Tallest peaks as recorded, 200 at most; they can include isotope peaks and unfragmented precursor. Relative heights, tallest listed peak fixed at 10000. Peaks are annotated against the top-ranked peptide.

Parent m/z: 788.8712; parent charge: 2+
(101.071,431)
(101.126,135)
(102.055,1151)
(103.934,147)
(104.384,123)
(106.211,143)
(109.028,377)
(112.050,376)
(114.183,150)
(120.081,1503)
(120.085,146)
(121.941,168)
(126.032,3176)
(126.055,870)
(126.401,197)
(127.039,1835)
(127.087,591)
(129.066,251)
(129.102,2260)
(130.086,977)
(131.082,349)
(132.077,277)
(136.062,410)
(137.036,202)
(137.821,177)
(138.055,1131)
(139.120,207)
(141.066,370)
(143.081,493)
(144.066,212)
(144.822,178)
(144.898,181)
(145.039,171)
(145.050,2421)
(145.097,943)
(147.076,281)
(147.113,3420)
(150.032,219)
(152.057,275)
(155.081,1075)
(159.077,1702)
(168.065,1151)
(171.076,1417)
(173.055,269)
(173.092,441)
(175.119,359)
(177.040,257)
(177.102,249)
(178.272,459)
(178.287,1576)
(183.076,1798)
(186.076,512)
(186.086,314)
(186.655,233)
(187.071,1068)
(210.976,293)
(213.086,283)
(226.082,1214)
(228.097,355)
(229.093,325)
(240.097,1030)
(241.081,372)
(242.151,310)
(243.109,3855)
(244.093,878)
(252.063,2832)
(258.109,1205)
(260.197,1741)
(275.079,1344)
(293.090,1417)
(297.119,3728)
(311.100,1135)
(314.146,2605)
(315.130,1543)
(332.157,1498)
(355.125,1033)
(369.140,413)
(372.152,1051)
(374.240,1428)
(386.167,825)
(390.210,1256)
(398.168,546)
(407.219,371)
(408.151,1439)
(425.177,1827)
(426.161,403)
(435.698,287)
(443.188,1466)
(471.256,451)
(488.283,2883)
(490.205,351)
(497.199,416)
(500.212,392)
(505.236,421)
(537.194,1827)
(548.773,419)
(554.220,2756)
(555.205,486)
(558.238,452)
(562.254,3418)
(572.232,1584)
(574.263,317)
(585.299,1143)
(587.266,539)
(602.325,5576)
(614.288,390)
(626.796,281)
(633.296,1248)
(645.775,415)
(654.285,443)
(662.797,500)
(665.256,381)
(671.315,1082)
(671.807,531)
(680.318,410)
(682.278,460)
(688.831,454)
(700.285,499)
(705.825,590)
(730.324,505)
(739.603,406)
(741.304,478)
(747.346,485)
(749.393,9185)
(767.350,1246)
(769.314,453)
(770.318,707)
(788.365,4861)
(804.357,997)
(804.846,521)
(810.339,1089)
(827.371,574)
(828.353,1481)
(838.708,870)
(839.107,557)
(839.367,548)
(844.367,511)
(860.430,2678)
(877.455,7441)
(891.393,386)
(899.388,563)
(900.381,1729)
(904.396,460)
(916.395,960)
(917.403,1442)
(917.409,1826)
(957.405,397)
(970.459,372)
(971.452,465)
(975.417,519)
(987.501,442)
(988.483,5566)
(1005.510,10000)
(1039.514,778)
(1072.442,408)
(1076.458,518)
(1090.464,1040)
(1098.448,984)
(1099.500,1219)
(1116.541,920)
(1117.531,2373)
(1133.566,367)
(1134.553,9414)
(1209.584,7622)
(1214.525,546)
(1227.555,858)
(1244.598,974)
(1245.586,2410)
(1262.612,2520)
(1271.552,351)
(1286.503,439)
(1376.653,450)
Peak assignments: 147.113 (y1) | 260.197 (y2) | 374.240 (y3) | 488.283 (y4) | 602.325 (y5) | 749.393 (y6) | 877.455 (y7) | 1005.510 (y8) | 1134.553 (y9) | 1262.612 (y10) | 1376.653 (y11) | 688.831 (y11^2) | 315.130 (b3) | 443.188 (b4) | 572.232 (b5) | 700.285 (b6) | 828.353 (b7) | 975.417 (b8) | 129.102 (y1-18) | 130.086 (y1-17) | 471.256 (y4-17) | 585.299 (y5-17) | 860.430 (y7-17) | 988.483 (y8-17) | 1117.531 (y9-17) | 1245.586 (y10-17) | 680.318 (y11-17^2) | 183.076 (b2-18) | 297.119 (b3-18) | 425.177 (b4-18) | 426.161 (b4-17) | 554.220 (b5-18) | 555.205 (b5-17) | 682.278 (b6-18) | 810.339 (b7-18) | 957.405 (b8-18) | 1072.442 (b9-17) | 102.055 (a1) | 173.092 (a2) | 186.086 (int(AN)) | 229.093 (int(NN)) | 243.109 (int(NQ)) | 258.109 (int(QQ(+0.98))) | 314.146 (int(ANQ)) | 372.152 (int(NQQ(+0.98))) | 386.167 (int(QQ(+0.98)Q)) | 490.205 (int(FNNN)) | 500.212 (int(NQQ(+0.98)Q)) | 101.071 (imm Q) | 120.081 (imm F)
Putative peptide: EANQQ(+0.98)QQFNNNIK
Probability: 0.99
Calculated mass: 1575.7277 Da
Precursor mass error: +0.1 ppm
Matched intensity: 52%
Cleavages seen: 11 of 12
Observed mass: 1575.728 Da
Order not shown by the fragments: E1-A2

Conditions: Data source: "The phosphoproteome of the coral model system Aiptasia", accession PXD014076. The sample comes from Exaiptasia diaphana. Urea lysis, FASP trypsin/Lys-C digestion, high pH reversed-phase fractionation, TiO2 phosphopeptide enrichment, nanoLC on C18 with Q Exactive HF (DDA) or Orbitrap Fusion Lumos (DIA). enzyme=trypsin. Processing: isotope clusters collapsed and converted to charge 1; other peaks left as measured.